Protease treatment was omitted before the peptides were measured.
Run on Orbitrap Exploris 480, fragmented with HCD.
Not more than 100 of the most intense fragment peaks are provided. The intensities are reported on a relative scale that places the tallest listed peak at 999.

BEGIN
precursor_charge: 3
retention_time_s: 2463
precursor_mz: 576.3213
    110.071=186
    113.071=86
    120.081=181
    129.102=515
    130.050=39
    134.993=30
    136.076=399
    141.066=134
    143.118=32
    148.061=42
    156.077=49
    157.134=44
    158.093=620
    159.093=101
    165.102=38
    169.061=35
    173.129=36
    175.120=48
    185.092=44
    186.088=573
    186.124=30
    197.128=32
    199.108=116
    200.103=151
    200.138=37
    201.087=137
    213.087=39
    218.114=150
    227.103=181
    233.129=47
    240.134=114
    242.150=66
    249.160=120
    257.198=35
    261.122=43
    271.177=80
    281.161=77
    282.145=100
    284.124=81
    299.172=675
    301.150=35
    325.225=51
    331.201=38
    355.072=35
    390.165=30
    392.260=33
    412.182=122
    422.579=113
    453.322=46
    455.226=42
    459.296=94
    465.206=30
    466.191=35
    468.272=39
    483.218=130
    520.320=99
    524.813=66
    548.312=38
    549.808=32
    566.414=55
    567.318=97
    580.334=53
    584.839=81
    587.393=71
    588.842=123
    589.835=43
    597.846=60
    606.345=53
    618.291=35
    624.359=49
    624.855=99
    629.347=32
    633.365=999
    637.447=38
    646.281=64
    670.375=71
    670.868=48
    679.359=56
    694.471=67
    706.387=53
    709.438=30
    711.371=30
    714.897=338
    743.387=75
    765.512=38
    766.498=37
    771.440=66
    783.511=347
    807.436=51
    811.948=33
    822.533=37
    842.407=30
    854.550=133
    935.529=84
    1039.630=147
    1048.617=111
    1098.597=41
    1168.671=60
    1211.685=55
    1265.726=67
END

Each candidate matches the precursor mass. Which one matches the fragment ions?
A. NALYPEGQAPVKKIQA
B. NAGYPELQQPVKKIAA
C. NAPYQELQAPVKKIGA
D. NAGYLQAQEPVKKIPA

NALYPEGQAPVKKIQA, option A.

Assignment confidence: firm
Fragment assignments: {"218.114": "y2", "331.201": "y3", "459.296": "y4", "587.393": "y5", "783.511": "y7", "392.260": "y7²⁺", "854.550": "y8", "1039.630": "y10", "520.320": "y10²⁺", "1168.671": "y11", "584.839": "y11²⁺", "1265.726": "y12", "633.365": "y12²⁺", "714.897": "y13²⁺", "771.440": "y14²⁺", "186.088": "b2", "299.172": "b3", "200.103": "y2-H2O", "201.087": "y2-NH3", "624.359": "y12-H2O²⁺", "624.855": "y12-NH3²⁺", "706.387": "y13-NH3²⁺", "169.061": "b2-NH3", "281.161": "b3-H2O", "282.145": "b3-NH3", "158.093": "a2", "271.177": "a3", "197.128": "PV internal", "199.108": "PE-CO internal", "227.103": "PE internal", "233.129": "YP-CO internal", "242.150": "IQ internal", "257.198": "KK internal", "261.122": "YP internal", "284.124": "PEG internal", "325.225": "PVK internal", "390.165": "YPE internal", "412.182": "PEGQ internal", "453.322": "PVKK internal", "483.218": "PEGQA internal", "136.076": "immonium Y"}